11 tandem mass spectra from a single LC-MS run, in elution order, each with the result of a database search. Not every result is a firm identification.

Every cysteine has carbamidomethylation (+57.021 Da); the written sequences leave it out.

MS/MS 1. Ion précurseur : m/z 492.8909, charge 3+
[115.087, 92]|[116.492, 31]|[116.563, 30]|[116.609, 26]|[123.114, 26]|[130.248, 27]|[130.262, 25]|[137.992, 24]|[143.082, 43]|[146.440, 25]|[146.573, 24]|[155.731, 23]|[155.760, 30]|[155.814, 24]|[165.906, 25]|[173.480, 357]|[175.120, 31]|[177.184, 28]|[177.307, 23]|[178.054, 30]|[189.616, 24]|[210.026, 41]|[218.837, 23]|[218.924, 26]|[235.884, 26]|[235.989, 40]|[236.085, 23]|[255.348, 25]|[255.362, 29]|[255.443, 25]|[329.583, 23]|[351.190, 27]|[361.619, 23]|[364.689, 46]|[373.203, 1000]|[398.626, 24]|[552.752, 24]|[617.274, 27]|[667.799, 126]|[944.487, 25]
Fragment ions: y1+ +R (175.12), y6++ (373.20), y9++ +EDD (552.75), y10++ +E (617.27), y11++ +T (667.80), b2+ +AA (143.08), y6-NH3++ (364.69), a2+ (115.09)
Peptide: AATEEDDPRDTTR
Certainty: fairly high, 90%
Matched intensity: 54% | Neutral mass: 1475.651 Da

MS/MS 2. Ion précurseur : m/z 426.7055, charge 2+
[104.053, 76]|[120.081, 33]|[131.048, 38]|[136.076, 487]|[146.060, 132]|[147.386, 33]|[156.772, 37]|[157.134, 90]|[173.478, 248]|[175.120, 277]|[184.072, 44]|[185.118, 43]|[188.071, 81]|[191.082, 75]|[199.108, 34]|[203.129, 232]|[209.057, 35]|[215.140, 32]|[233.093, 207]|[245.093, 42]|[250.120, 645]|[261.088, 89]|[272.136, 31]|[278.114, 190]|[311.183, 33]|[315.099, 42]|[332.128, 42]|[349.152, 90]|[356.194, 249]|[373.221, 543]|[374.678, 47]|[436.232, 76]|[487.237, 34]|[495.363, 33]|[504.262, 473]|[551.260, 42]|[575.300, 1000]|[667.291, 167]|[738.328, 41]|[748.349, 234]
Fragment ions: y1+ +R (175.12), y3+ +PT (373.22), y4+ +M (504.26), y5+ +A (575.30), b2+ +NY (278.11), b3+ +A (349.15), y3-NH3+ (356.19), y4-NH3+ (487.24), b2-NH3+ (261.09), b3-NH3+ (332.13), a2+ (250.12), internal PT (199.11), M immonium (104.05), Y immonium (136.08)
Peptide: NYAMPTR
Certainty: fairly high, 95%
Matched intensity: 66% | Neutral mass: 851.396 Da

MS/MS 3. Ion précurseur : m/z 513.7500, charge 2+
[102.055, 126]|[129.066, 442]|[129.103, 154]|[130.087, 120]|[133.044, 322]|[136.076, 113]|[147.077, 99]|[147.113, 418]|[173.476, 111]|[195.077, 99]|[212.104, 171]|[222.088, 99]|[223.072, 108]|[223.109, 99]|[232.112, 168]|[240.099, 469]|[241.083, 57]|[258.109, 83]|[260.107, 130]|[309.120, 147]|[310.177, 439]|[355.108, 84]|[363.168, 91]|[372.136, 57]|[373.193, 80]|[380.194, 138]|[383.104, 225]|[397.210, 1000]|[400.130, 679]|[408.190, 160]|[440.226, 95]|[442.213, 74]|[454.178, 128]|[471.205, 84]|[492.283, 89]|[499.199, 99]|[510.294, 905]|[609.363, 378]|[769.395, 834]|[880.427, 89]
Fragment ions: y1+ +K (147.11), y2+ +Y (310.18), y3+ +S (397.21), y4+ +L (510.29), y5+ +V (609.36), y6+ +C (769.40), b2+ +EQ (258.11), y1-H2O+ (129.10), y1-NH3+ (130.09), y4-H2O+ (492.28), y7-NH3+ (880.43), y7-H2O++ (440.23), b2-H2O+ (240.10), b2-NH3+ (241.08), b3-H2O+ (400.13), b4-H2O+ (499.20), a1+ (102.06), internal CV-CO (232.11), internal CV (260.11), internal CVL (373.19), C(cam) immonium (133.04), Y immonium (136.08)
Peptide: EQCVLSYK
Certainty: high, 99%
Matched intensity: 74% | Neutral mass: 1025.485 Da

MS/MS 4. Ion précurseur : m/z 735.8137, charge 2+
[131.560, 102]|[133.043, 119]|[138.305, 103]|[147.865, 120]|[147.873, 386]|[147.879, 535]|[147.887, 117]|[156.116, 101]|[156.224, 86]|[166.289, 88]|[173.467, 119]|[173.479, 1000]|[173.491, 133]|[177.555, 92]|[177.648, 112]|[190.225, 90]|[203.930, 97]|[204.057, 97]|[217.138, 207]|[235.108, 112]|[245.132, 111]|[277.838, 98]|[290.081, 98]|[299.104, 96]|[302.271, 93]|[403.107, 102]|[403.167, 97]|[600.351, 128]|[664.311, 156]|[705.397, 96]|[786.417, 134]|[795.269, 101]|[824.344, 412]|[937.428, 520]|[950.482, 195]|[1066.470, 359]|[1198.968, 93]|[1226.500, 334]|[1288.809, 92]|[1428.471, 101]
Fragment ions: y6+ (664.31), y7+ +C (824.34), y8+ +L (937.43), y9+ +E (1066.47), y10+ +C (1226.50), b2+ +ML (245.13), a2+ (217.14), internal LCE (403.17), C(cam) immonium (133.04)
Peptide: MLCELCMETGAR
Certainty: fairly high, 90%
Matched intensity: 32% | Neutral mass: 1469.613 Da

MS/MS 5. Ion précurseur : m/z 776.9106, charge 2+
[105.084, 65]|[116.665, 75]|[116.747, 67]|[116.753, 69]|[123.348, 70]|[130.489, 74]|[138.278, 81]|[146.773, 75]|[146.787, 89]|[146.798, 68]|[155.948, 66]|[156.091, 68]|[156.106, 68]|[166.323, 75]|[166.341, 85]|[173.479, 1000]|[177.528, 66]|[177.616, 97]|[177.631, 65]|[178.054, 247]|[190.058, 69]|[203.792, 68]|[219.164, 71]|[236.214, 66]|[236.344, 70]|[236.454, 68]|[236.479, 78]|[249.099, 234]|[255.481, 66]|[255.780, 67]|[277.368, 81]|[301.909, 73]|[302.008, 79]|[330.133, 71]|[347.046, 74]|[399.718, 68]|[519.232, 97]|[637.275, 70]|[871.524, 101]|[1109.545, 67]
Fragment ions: y8+ (871.52), b2+ +[Gln->pyro-Glu]-QH (249.10), b5+ +VGN (519.23)
Peptide: [Gln->pyro-Glu]-QHVGNYPGITVEKK
Certainty: low, 60%
Neutral mass: 1551.807 Da

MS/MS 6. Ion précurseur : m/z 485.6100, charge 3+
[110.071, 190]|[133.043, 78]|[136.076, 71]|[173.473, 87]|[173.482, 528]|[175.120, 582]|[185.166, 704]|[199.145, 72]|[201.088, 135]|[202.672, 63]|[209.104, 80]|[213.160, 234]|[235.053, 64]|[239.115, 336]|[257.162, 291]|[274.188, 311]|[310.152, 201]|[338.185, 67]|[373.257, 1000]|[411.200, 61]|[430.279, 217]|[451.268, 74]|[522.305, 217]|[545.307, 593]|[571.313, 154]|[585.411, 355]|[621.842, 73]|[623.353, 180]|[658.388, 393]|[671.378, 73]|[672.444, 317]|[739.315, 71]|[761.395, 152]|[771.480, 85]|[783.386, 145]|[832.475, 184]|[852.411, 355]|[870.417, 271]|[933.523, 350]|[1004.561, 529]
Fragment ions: y1+ +R (175.12), y2+ +V (274.19), y3+ +V (373.26), y5+ +VL (585.41), y6+ +S (672.44), y7+ +C (832.48), y8+ +T (933.52), y9+ +A (1004.56), y10++ +H (571.31), y11++ +T (621.84), y12++ +V (671.38), b2+ +IV (213.16), b4+ +TH (451.27), b5+ +A (522.31), b6+ +T (623.35), b7+ +C (783.39), b8+ +S (870.42), y2-NH3+ (257.16), b8-H2O+ (852.41), a2+ (185.17), internal VV (199.15), internal HA (209.10), internal TH (239.12), internal THA (310.15), internal VTH (338.19), internal THAT (411.20), H immonium (110.07), C(cam) immonium (133.04)
Peptide: IVTHATCSVLVVR
Certainty: high, 99%
Matched intensity: 75% | Neutral mass: 1453.808 Da
Likely co-fragmented peptide: EAILDALAR, 2+, precursor 486.28. Ions: b2+ (201.09), y4+ (430.28), y5+ (545.31), y6+ (658.39), y7+ (771.48)

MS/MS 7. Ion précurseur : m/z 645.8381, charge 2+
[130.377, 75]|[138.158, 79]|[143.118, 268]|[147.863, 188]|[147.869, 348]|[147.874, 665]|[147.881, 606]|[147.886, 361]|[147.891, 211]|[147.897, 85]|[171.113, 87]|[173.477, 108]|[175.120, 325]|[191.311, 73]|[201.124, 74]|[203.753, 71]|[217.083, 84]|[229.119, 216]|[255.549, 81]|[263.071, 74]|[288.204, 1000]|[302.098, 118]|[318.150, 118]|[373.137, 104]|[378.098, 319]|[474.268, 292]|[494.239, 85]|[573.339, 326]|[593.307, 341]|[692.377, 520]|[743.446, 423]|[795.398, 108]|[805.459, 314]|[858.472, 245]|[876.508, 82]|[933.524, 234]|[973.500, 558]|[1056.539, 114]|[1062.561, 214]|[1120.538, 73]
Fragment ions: y1+ +R (175.12), y4+ +GFD (494.24), y5+ +V (593.31), y6+ +V (692.38), y7+ +I (805.46), y9+ +GA (933.52), y10+ +E (1062.56), b2+ +LD (229.12), a2+ (201.12), internal DEG (302.10), internal DEGA (373.14)
Peptide: LDEGAIVVGFDR
Certainty: high, 99%
Matched intensity: 26% | Neutral mass: 1289.662 Da
Likely co-fragmented peptide: GLM[Oxidation]DDVAVADIR, 2+, precursor 645.82. Ions: b2+ (171.11), y2+ (288.20), b3+ (318.15), y4+ (474.27), y5+ (573.34), y7+ (743.45), y8+ (858.47), y9+ (973.50), y10+ (1120.54)

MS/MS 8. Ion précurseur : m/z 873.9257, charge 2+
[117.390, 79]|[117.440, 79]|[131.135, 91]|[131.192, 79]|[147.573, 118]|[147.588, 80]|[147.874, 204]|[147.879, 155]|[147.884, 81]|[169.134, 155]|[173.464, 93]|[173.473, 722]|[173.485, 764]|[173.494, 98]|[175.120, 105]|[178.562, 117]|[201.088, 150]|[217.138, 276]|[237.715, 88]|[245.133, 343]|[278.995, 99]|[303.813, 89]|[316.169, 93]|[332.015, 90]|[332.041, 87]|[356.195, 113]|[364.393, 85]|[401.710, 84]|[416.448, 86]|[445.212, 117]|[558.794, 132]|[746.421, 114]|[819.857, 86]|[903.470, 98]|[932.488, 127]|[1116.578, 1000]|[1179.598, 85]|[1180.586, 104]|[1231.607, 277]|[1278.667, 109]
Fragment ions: y8+ (746.42), y10+ +GE (932.49), y12+ +PS (1116.58), y12++ (558.79), y13+ +D (1231.61), b2+ +LM (245.13), b3+ +A (316.17), b4+ +E (445.21), a2+ (217.14)
Peptide: LMAEADPSGEGGMAAVLK
Certainty: fairly high, 90%
Matched intensity: 36% | Neutral mass: 1745.837 Da

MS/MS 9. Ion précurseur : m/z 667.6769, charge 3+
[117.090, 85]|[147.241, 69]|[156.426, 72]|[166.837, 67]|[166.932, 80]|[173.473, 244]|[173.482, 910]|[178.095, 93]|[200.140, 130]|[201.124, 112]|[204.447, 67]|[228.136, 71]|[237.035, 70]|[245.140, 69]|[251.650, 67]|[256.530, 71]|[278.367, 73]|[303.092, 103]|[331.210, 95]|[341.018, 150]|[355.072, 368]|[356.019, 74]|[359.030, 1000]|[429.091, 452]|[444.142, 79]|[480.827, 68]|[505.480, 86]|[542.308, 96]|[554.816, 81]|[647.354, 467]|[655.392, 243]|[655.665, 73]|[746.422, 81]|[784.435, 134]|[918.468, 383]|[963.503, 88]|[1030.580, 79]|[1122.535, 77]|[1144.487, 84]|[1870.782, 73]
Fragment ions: y5+ (647.35), y6+ +V (746.42), y8+ +GD (918.47), b6+ (542.31), b7+ +L (655.39), b8+ +E (784.44), internal GAV (228.14)
Peptide: TRGGAVLENGQGDVPVFER
Certainty: fairly high, 90%
Matched intensity: 22% | Neutral mass: 2000.009 Da

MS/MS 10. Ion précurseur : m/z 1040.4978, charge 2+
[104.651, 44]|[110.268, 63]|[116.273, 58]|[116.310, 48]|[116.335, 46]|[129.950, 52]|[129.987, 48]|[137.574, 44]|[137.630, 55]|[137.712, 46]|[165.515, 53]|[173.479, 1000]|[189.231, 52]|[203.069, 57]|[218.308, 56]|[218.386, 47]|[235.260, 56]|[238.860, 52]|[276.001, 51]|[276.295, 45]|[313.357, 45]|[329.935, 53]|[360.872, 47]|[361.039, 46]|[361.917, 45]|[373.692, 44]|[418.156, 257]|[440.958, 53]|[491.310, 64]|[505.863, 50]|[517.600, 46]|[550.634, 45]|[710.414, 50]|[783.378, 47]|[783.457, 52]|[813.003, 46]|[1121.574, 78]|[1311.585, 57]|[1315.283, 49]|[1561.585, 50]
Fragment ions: y6+ (783.38), y9+ +PQI (1121.57), b3+ +CAW (418.16)
Peptide: CAWLVEAEPQIFCEISK
Certainty: low, 60%
Neutral mass: 2078.981 Da

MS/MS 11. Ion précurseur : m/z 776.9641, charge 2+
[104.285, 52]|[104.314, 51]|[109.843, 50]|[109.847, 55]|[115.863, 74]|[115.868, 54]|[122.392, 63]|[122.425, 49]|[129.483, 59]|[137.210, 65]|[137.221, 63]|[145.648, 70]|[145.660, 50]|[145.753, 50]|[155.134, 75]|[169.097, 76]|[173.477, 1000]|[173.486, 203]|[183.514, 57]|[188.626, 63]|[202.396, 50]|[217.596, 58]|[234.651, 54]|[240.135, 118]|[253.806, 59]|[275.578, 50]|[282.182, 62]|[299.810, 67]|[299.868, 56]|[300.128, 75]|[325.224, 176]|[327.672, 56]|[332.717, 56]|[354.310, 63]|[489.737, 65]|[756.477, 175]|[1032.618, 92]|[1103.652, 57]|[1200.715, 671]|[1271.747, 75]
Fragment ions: y7+ (756.48), y9+ +YL (1032.62), y10+ +A (1103.65), y11+ +P (1200.72), y12+ +A (1271.75), b3+ +LPA (282.18), internal PAA (240.14)
Peptide: LPAAPAYLAGIINLR
Certainty: fairly high, 90%
Matched intensity: 28% | Neutral mass: 1551.914 Da

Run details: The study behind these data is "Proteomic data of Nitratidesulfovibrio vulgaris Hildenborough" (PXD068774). The sample was sourced from Nitratidesulfovibrio vulgaris str. Hildenborough. Cleavage enzyme: trypsin. Instrument used: Orbitrap Fusion. Fragmentation used: HCD.